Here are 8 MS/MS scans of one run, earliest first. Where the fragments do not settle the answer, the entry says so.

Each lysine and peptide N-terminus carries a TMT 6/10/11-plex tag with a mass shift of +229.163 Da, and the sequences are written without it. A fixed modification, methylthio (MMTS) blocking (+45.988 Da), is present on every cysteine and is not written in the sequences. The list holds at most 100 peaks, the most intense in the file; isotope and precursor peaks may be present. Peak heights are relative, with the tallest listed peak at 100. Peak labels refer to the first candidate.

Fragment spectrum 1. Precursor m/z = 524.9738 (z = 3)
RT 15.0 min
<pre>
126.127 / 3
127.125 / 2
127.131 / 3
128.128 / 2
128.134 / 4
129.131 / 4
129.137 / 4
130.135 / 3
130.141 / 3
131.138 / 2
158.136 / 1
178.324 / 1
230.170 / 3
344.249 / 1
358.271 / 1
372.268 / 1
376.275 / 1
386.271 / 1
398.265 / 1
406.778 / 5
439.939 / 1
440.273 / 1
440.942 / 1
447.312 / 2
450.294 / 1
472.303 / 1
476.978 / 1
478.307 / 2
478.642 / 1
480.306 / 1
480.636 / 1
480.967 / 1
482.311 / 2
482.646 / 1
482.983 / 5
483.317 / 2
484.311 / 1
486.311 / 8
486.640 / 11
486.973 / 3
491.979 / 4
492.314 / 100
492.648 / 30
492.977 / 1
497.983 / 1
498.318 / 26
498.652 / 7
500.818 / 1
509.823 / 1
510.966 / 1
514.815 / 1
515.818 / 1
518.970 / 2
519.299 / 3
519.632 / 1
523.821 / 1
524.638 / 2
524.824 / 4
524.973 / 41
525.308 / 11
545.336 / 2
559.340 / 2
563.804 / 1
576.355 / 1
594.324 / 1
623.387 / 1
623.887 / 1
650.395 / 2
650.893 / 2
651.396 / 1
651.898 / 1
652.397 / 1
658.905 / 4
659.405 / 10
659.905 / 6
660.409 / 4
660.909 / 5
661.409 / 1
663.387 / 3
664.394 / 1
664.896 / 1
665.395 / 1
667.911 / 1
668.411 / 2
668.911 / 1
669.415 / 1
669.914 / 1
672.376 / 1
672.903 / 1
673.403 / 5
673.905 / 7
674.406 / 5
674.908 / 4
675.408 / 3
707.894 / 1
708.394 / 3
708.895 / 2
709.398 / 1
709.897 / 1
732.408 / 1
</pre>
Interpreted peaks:
376.275	y(1) +K
447.312	y(2) +A
576.355	y(3) +E
663.387	y(4) +S
594.324	y(6)++ +KS[Phospho]
386.271	b(1) +R
372.268	b(2)++ +K
563.804	b(5)++ +S[Phospho]SE
559.340	y(3)-NH3
732.408	y(5)-H3PO4
545.336	y(6)-H3PO4++
406.778	b(3)-H3PO4++
450.294	b(4)-H3PO4++
514.815	b(5)-H3PO4++
358.271	a(1)
492.314	prec-H3PO4+++
518.970	prec-H2O+++
519.299	prec-NH3+++
524.973	prec+++
230.170	whole tag
126.127	reporter ion
127.125	reporter ion
127.131	reporter ion
128.128	reporter ion
128.134	reporter ion
129.131	reporter ion
129.137	reporter ion
130.135	reporter ion
130.141	reporter ion
131.138	reporter ion
492.648	prec-H3PO4+++ M+1
519.632	prec-NH3+++ M+1
525.308	prec+++ M+1
664.394	y(4) M+1
Peptide: RKS[Phospho]SEAK
Est. probability: 0.99

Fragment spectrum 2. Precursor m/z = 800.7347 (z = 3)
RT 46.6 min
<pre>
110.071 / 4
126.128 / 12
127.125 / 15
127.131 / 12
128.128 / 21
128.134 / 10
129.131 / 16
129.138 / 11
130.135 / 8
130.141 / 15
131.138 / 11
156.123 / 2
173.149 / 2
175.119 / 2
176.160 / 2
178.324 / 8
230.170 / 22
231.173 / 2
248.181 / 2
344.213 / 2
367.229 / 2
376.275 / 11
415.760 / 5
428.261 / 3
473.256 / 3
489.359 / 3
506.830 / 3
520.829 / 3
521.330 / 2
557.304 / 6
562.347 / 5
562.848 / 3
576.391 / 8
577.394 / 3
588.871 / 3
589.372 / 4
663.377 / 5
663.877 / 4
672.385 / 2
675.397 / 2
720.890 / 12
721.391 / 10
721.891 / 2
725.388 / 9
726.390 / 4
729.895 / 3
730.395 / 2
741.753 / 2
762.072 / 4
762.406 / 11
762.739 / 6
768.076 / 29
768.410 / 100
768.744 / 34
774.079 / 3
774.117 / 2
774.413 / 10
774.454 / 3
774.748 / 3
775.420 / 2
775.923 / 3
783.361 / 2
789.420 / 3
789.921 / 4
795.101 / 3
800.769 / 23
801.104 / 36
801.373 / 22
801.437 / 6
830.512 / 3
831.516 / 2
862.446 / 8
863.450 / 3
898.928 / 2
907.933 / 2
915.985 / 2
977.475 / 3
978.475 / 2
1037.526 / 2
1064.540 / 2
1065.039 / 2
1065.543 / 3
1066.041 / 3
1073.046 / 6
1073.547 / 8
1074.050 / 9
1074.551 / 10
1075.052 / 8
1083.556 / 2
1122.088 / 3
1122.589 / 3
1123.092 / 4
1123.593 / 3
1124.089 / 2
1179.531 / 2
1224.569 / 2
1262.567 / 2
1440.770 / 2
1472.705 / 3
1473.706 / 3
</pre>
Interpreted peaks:
376.275	y(1) +K
489.359	y(2) +L
576.391	y(3) +S
725.388	y(4) +C
862.446	y(5) +H
977.475	y(6) +D
1179.531	y(8) +SD
344.213	b(1) +N
473.256	b(2) +E
830.512	b(3) +K
415.760	b(3)++
520.829	b(5)++ +PL
1262.567	y(9)-H3PO4
1472.705	y(11)-H3PO4
562.347	b(6)-H3PO4++
663.377	b(8)-H3PO4++
1440.770	b(9)-H3PO4
720.890	b(9)-H3PO4++
789.420	b(10)-H3PO4++
768.076	prec-H3PO4+++
110.071	immonium H
230.170	whole tag
126.128	reporter ion
127.125	reporter ion
127.131	reporter ion
128.128	reporter ion
128.134	reporter ion
129.131	reporter ion
129.138	reporter ion
130.135	reporter ion
130.141	reporter ion
131.138	reporter ion
231.173	whole tag M+1
521.330	b(5)++ M+1
562.848	b(6)-H3PO4++ M+1
577.394	y(3) M+1
663.877	b(8)-H3PO4++ M+1
721.391	b(9)-H3PO4++ M+1
721.891	b(9)-H3PO4++ M+2
726.390	y(4) M+1
789.921	b(10)-H3PO4++ M+1
831.516	b(3) M+1
863.450	y(5) M+1
978.475	y(6) M+1
1473.706	y(11)-H3PO4 M+1
Peptide: NEKPLT[Phospho]SDDHCSLK
Est. probability: 0.98

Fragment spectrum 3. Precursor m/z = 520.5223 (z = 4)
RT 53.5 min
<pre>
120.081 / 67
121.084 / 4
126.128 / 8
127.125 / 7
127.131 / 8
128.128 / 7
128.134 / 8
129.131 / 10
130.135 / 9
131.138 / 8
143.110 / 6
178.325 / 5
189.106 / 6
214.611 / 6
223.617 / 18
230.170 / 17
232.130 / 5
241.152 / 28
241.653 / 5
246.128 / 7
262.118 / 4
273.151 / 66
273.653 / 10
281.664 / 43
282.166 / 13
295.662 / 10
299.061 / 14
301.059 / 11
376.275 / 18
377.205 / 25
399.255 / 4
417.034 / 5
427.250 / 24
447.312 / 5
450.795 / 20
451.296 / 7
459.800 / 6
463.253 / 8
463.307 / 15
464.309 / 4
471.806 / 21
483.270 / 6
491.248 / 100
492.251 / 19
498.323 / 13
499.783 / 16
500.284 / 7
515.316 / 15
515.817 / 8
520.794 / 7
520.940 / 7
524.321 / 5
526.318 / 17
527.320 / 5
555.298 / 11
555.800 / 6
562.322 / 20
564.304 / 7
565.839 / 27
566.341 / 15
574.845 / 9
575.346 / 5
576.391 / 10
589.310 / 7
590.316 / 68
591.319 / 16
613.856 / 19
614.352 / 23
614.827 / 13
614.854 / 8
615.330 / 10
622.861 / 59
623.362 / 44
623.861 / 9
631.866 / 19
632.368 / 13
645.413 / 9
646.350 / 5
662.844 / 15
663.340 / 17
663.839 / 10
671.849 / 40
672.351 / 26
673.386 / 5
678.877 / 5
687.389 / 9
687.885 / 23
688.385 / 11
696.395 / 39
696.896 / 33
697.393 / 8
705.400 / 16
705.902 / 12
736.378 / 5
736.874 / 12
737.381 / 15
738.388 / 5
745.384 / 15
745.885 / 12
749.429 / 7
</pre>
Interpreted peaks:
376.275	y(1) +K
463.307	y(2) +S
576.391	y(3) +L
499.783	y(6)++ +VRS[Phospho]
564.304	y(7)++ +E
614.827	y(8)++ +T
671.849	y(9)++ +N
745.384	y(10)++ +F
377.205	b(1) +M[Oxidation]
491.248	b(2) +N
590.316	b(3) +V
737.381	b(4) +F
645.413	y(4)-H3PO4
450.795	y(6)-H3PO4++
515.316	y(7)-H3PO4++
555.298	y(7)-H2O++
565.839	y(8)-H3PO4++
622.861	y(9)-H3PO4++
662.844	y(9)-H2O++
663.340	y(9)-NH3++
696.395	y(10)-H3PO4++
736.378	y(10)-H2O++
736.874	y(10)-NH3++
427.250	b(2)-CH4SO
526.318	b(3)-CH4SO
673.386	b(4)-CH4SO
463.253	a(2)
562.322	a(3)
262.118	internal FN
120.081	immonium F
230.170	whole tag
126.128	reporter ion
127.125	reporter ion
127.131	reporter ion
128.128	reporter ion
128.134	reporter ion
129.131	reporter ion
130.135	reporter ion
131.138	reporter ion
121.084	immonium F M+1
451.296	y(6)-H3PO4++ M+1
464.309	y(2) M+1
492.251	b(2) M+1
500.284	y(6)++ M+1
515.817	y(7)-H3PO4++ M+1
527.320	b(3)-CH4SO M+1
555.800	y(7)-H2O++ M+1
566.341	y(8)-H3PO4++ M+1
591.319	b(3) M+1
615.330	y(8)++ M+1
623.362	y(9)-H3PO4++ M+1
623.861	y(9)-H3PO4++ M+2
663.839	y(9)-NH3++ M+1
672.351	y(9)++ M+1
696.896	y(10)-H3PO4++ M+1
697.393	y(10)-H3PO4++ M+2
738.388	b(4) M+1
745.885	y(10)++ M+1
Peptide: M[Oxidation]NVFNTEVRS[Phospho]LSK
Est. probability: 0.99

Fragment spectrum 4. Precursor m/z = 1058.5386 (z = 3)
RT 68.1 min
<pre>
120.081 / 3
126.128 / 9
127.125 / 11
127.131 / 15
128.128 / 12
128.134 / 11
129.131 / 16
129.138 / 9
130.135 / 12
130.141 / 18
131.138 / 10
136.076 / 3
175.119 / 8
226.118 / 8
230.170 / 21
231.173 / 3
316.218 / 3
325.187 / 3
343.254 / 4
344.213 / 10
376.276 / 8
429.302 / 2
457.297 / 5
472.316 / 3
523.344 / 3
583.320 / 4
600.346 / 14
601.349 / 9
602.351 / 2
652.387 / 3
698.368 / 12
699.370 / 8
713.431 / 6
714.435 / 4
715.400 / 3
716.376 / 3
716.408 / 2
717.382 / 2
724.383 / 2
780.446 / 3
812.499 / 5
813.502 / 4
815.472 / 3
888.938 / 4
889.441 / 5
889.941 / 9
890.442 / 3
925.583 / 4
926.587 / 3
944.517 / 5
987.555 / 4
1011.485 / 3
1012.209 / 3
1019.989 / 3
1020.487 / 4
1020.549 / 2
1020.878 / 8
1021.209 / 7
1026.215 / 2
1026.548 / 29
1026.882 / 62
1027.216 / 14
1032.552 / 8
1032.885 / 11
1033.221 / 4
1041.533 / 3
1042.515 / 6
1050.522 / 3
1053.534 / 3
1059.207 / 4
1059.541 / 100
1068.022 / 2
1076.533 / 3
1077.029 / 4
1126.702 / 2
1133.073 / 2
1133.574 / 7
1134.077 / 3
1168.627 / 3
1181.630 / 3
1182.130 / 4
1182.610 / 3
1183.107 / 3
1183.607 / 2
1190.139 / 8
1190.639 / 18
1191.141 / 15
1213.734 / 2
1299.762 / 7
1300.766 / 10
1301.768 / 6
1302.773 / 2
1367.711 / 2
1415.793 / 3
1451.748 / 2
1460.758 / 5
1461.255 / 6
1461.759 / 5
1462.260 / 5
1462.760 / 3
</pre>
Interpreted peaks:
175.119	y(1) +R
600.346	y(5)
713.431	y(6) +I
812.499	y(7) +V
925.583	y(8) +L
1299.762	y(12)
344.213	b(1) +N
457.297	b(2) +L
716.376	b(5) +GSD
583.320	y(5)-NH3
698.368	b(5)-H2O
888.938	b(14)-H3PO4++
316.218	a(1)
429.302	a(2)
325.187	internal PQV
136.076	immonium Y
230.170	whole tag
126.128	reporter ion
127.125	reporter ion
127.131	reporter ion
128.128	reporter ion
128.134	reporter ion
129.131	reporter ion
129.138	reporter ion
130.135	reporter ion
130.141	reporter ion
131.138	reporter ion
231.173	whole tag M+1
601.349	y(5) M+1
602.351	y(5) M+2
699.370	b(5)-H2O M+1
714.435	y(6) M+1
717.382	b(5) M+1
813.502	y(7) M+1
889.441	b(14)-H3PO4++ M+1
889.941	b(14)-H3PO4++ M+2
890.442	b(14)-H3PO4++ M+3
926.587	y(8) M+1
1300.766	y(12) M+1
1301.768	y(12) M+2
1302.773	y(12) M+3
Peptide: NLGSDT[Phospho]RYSIQNTDSSSLLVIPQVTR
Est. probability: 0.50
Next best: NLGSDTRYSIQNT[Phospho]DSSSLLVIPQVTR (confidence 0.15); NLGSDTRYS[Phospho]IQNTDSSSLLVIPQVTR (confidence 0.15); NLGS[Phospho]DTRYSIQNTDSSSLLVIPQVTR (confidence 0.10)

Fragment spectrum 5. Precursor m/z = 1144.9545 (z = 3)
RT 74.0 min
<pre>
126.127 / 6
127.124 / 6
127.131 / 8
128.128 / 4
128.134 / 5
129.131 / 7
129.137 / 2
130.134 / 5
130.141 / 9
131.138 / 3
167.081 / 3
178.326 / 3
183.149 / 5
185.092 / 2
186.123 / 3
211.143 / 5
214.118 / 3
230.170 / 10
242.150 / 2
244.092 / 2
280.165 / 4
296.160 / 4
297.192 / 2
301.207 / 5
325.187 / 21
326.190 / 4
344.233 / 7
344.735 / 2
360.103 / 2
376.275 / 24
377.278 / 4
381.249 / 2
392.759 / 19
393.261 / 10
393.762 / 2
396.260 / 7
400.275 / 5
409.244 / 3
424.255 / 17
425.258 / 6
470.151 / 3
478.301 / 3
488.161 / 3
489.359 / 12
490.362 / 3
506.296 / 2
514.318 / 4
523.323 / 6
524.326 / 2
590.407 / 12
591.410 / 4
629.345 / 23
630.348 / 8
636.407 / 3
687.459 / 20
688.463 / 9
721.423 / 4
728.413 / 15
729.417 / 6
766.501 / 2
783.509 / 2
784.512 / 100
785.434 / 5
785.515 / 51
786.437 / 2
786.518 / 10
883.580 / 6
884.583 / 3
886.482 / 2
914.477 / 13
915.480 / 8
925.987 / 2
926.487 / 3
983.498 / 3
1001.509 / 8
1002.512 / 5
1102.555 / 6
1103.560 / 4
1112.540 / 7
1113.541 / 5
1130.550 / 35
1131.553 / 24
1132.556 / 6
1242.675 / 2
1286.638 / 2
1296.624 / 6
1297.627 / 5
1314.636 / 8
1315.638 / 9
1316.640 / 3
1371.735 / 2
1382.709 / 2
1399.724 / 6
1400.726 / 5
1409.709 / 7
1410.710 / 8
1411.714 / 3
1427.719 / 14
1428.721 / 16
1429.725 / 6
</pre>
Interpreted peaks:
376.275	y(1) +K
489.359	y(2) +I
590.407	y(3) +T
687.459	y(4) +P
344.233	y(4)++
784.512	y(5) +P
392.759	y(5)++
883.580	y(6) +V
1242.675	y(9) +DDE
301.207	b(1) +A
400.275	b(2) +V
514.318	b(3) +N
629.345	b(4) +D
728.413	b(5) +V
785.434	b(6) +G
914.477	b(7) +E
1001.509	b(8) +S
1130.550	b(9) +E
1314.636	b(11) +PS
1427.719	b(12) +L
766.501	y(5)-H2O
983.498	b(8)-H2O
1112.540	b(9)-H2O
1296.624	b(11)-H2O
1409.709	b(12)-H2O
886.482	a(7)
1102.555	a(9)
1286.638	a(11)
1399.724	a(12)
167.081	internal PS-H2O
183.149	internal LP-CO
185.092	internal PS
186.123	internal VN-CO
211.143	internal LP
214.118	internal VN
242.150	internal IQ
244.092	internal QD
296.160	internal PPT
325.187	internal PLN
360.103	internal DDE
409.244	internal PPTI
424.255	internal PLNV
488.161	internal QDDE
523.323	internal PLNVV
636.407	internal PLNVVI
230.170	whole tag
126.127	reporter ion
127.124	reporter ion
127.131	reporter ion
128.128	reporter ion
128.134	reporter ion
129.131	reporter ion
129.137	reporter ion
130.134	reporter ion
130.141	reporter ion
131.138	reporter ion
326.190	internal PLN M+1
344.735	y(4)++ M+1
377.278	y(1) M+1
393.261	y(5)++ M+1
393.762	y(5)++ M+2
425.258	internal PLNV M+1
490.362	y(2) M+1
524.326	internal PLNVV M+1
591.410	y(3) M+1
630.348	b(4) M+1
688.463	y(4) M+1
729.417	b(5) M+1
785.515	y(5) M+1
786.437	b(6) M+1
786.518	y(5) M+2
884.583	y(6) M+1
915.480	b(7) M+1
1002.512	b(8) M+1
1103.560	a(9) M+1
1113.541	b(9)-H2O M+1
1131.553	b(9) M+1
1132.556	b(9) M+2
1297.627	b(11)-H2O M+1
1315.638	b(11) M+1
1316.640	b(11) M+2
1400.726	a(12) M+1
1410.710	b(12)-H2O M+1
1411.714	b(12)-H2O M+2
1428.721	b(12) M+1
1429.725	b(12) M+2
Peptide: AVNDVGESEPSLPLNVVIQDDEVPPTIK
Est. probability: 0.99

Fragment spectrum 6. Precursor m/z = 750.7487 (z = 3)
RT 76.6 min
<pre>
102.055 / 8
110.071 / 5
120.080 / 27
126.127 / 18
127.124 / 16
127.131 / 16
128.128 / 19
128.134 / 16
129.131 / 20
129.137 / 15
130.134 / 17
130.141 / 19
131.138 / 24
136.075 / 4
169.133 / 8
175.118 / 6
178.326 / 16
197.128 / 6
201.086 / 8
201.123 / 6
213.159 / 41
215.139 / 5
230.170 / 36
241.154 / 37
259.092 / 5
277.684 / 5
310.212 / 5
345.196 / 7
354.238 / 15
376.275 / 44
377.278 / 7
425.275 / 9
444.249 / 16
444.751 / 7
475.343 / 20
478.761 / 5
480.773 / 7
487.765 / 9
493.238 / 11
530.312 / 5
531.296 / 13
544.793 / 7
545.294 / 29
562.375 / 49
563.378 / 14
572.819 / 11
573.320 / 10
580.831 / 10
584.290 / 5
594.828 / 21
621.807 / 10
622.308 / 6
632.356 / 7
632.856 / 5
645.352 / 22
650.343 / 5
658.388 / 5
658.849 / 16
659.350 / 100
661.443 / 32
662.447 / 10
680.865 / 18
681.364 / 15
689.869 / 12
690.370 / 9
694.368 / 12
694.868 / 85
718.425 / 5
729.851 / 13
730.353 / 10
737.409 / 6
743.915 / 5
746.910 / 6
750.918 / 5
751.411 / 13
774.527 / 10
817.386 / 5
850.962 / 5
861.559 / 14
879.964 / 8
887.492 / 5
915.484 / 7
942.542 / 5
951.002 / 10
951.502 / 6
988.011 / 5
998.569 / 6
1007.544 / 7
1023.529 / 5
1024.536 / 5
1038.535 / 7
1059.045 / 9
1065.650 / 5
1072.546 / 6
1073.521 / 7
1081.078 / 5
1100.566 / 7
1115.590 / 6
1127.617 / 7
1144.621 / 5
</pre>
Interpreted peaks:
376.275	y(1) +K
475.343	y(2) +V
562.375	y(3) +S
661.443	y(4) +V
774.527	y(5) +L
861.559	y(6) +S
1065.650	y(8) +GF
493.238	b(6)++
621.807	b(9)++ +SLG
277.684	b(3)-H3PO4++
887.492	b(6)-H3PO4
444.249	b(6)-H3PO4++
487.765	b(7)-H3PO4++
584.290	b(8)-H2O++
1144.621	b(9)-H3PO4
572.819	b(9)-H3PO4++
689.869	b(11)-H3PO4++
729.851	b(11)-H2O++
120.080	immonium F
230.170	whole tag
126.127	reporter ion
127.124	reporter ion
127.131	reporter ion
128.128	reporter ion
128.134	reporter ion
129.131	reporter ion
129.137	reporter ion
130.134	reporter ion
130.141	reporter ion
131.138	reporter ion
377.278	y(1) M+1
444.751	b(6)-H3PO4++ M+1
563.378	y(3) M+1
573.320	b(9)-H3PO4++ M+1
622.308	b(9)++ M+1
662.447	y(4) M+1
690.370	b(11)-H3PO4++ M+1
730.353	b(11)-H2O++ M+1
Peptide: RVS[Phospho]FADSLGFSLVSVK
Est. probability: 0.99

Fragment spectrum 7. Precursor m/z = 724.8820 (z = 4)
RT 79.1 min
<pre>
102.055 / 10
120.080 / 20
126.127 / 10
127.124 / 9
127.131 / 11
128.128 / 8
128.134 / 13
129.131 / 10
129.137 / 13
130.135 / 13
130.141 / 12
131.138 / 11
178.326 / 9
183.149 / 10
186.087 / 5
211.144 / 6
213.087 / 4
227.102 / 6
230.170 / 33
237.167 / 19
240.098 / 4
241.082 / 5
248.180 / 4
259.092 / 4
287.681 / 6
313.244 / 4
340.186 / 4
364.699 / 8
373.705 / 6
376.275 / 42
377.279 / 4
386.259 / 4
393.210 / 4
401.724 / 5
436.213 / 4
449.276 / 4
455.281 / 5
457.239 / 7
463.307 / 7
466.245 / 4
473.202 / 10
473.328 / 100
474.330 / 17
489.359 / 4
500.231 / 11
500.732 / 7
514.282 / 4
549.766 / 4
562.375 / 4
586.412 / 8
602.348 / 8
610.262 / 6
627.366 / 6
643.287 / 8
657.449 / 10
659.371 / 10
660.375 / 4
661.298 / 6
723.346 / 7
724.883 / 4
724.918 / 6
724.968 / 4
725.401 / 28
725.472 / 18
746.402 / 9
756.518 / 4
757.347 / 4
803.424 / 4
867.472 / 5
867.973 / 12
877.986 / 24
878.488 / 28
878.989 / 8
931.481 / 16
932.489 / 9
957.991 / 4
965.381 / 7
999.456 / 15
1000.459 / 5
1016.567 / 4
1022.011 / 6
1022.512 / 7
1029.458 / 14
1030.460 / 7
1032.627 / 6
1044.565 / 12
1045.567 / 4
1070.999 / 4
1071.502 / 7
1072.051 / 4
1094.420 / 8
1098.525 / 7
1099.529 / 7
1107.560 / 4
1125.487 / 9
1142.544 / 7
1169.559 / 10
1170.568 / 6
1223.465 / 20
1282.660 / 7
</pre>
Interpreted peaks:
376.275	y(1) +K
473.328	y(2) +P
237.167	y(2)++
586.412	y(3) +L
657.449	y(4) +A
756.518	y(5) +V
1032.627	y(7) +FE
877.986	y(13)++
386.259	b(2) +GV
757.347	b(5) +S[Phospho]FG
1029.458	b(8) +SGQ
1142.544	b(9) +L
1070.999	b(17)++
455.281	b(3)-H3PO4
602.348	b(4)-H3PO4
659.371	b(5)-H3PO4
746.402	b(6)-H3PO4
803.424	b(7)-H3PO4
931.481	b(8)-H3PO4
1044.565	b(9)-H3PO4
1022.011	b(17)-H3PO4++
724.883	prec++++
183.149	internal LP-CO
186.087	internal GQ
211.144	internal LP
473.202	internal PPYD
610.262	internal PPYDH
723.346	internal PPYDHL
102.055	immonium E
120.080	immonium F
230.170	whole tag
126.127	reporter ion
127.124	reporter ion
127.131	reporter ion
128.128	reporter ion
128.134	reporter ion
129.131	reporter ion
129.137	reporter ion
130.135	reporter ion
130.141	reporter ion
131.138	reporter ion
377.279	y(1) M+1
474.330	y(2) M+1
660.375	b(5)-H3PO4 M+1
878.488	y(13)++ M+1
878.989	y(13)++ M+2
932.489	b(8)-H3PO4 M+1
1022.512	b(17)-H3PO4++ M+1
1030.460	b(8) M+1
1045.567	b(9)-H3PO4 M+1
1071.502	b(17)++ M+1
Peptide: GVS[Phospho]FGSGQLPPYDHLFEVALPK
Est. probability: 0.99

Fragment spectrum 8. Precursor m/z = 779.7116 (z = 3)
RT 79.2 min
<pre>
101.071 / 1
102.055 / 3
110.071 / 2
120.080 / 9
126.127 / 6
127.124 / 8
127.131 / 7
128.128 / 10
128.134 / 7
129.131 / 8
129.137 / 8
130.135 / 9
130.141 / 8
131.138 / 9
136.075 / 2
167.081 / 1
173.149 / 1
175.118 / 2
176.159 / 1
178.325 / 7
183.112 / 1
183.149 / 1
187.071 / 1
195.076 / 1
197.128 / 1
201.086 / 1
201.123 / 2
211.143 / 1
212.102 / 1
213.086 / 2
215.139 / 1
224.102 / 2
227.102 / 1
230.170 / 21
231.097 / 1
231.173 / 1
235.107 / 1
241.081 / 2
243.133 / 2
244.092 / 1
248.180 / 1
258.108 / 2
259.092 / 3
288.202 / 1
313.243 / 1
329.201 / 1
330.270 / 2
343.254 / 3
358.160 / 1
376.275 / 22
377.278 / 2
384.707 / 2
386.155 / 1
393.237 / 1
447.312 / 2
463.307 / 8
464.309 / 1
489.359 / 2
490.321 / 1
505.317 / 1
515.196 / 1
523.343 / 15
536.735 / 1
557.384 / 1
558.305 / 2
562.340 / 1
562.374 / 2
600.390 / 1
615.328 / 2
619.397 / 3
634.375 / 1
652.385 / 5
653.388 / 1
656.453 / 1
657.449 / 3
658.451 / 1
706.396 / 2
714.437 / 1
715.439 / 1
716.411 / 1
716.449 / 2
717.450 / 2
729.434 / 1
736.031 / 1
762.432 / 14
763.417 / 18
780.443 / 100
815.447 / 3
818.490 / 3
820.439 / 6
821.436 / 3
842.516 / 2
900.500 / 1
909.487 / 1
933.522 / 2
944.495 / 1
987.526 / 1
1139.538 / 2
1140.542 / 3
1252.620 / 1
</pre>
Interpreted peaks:
376.275	y(1) +K
463.307	y(2) +S
562.374	y(3) +V
619.397	y(4) +G
716.449	y(5) +P
343.254	b(1) +I
490.321	b(2) +F
706.396	b(4) +SE
820.439	b(5) +N
933.522	b(6) +I
1139.538	b(8) +CG
1252.620	b(9) +L
393.237	y(6)-H3PO4++
900.500	y(7)-H3PO4
987.526	y(8)-H3PO4
102.055	immonium E
120.080	immonium F
230.170	whole tag
126.127	reporter ion
127.124	reporter ion
127.131	reporter ion
128.128	reporter ion
128.134	reporter ion
129.131	reporter ion
129.137	reporter ion
130.135	reporter ion
130.141	reporter ion
131.138	reporter ion
231.173	whole tag M+1
377.278	y(1) M+1
464.309	y(2) M+1
821.436	b(5) M+1
Peptide: IFSENICGLSDS[Phospho]PGVSK
Est. probability: 0.95

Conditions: The sample was obtained from Mus musculus. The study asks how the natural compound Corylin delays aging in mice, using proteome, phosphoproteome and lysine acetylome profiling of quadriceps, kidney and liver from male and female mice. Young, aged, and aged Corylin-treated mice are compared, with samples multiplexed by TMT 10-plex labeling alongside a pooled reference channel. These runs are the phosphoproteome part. Experimental condition: strain: C57BL/6J; material: quadriceps muscle; extract: TiO2 phosphopeptide enrichment (acetyl-lysine flow-through); sex: female; mixed groups: young, aged, aged + Corylin, pooled reference. The digesting enzyme was trypsin. The instrument was Orbitrap Fusion Lumos.